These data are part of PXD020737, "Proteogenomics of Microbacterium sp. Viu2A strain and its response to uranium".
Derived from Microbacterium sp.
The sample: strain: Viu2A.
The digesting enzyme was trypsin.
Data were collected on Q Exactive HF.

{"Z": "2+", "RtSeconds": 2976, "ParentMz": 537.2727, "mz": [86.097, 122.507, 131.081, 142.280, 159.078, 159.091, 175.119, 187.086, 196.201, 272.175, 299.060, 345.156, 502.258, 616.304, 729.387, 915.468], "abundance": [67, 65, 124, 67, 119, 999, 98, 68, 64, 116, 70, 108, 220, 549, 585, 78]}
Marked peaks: Imm-L/I at 86.097; a2 at 131.081; b2 at 159.078; Imm-W at 159.091; y1 at 175.119; b3 at 345.156; y4 at 502.258; y5 at 616.304; y6 at 729.387; y7 at 915.468
Putative IDs: {"SAWLNTPER": "99%"}
Calculated mass: 1072.5302 Da
Intensity explained: 87%
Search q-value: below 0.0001
Measured neutral mass: 1072.531 Da
Order taken from the database: S1-A2, T6-E8